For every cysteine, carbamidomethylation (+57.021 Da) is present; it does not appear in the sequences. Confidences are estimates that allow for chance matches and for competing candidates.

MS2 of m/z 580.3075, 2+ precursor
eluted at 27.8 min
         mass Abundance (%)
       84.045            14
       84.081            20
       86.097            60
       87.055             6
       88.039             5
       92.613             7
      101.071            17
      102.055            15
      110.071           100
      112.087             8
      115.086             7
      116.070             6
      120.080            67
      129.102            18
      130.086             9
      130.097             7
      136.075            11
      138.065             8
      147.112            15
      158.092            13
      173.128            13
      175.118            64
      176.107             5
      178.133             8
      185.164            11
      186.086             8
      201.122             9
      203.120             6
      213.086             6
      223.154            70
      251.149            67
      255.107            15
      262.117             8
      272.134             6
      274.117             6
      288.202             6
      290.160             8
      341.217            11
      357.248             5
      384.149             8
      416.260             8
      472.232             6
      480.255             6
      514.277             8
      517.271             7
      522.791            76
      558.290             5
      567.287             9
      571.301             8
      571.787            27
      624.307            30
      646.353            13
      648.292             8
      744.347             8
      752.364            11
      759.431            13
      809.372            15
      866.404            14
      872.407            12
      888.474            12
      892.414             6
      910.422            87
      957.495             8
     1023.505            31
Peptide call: DREITEQIR
Estimated confidence: 0.99
Chemical formula: C47H82N16O18
Calculated mass: 1158.5993 Da
Precursor mass error: +1.0 ppm
Bonds covered: 7 of 8
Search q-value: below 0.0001
Protein's organism: Sparus aurata
Order taken from the database: T5-E6
Annotation: y1 = 175.118 | y2 = 288.202 | y3 = 416.260 | y5 = 646.353 | y6 = 759.431 | y7 = 888.474 | y8²⁺ = 522.791 | b2 = 272.134 | b6 = 744.347 | b7 = 872.407 | y1-NH3 = 158.092 | y8-NH3²⁺ = 514.277 | b2-NH3 = 255.107 | b3-NH3 = 384.149 | a1 = 88.039 | p-H2O²⁺ = 571.301 | p-NH3²⁺ = 571.787 | Imm-E-H2O = 84.045 | Imm-L/I = 86.097 | Imm-Q = 101.071 | Imm-E = 102.055 | Imm-R-NH3 = 112.087
Further peaks fit a co-eluting peptide: HLTYENVER, charge 2, m/z 580.79; its peaks: b2 = 251.149 | y4 = 517.271 | y6 = 809.372 | y7 = 910.422 | y8 = 1023.505

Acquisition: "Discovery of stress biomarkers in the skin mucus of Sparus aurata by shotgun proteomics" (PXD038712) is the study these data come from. This one is from Sparus aurata. Conditions of this sample: material: skin mucus; treatment: hypoxia. Cleaved with trypsin. These spectra were measured on Q Exactive.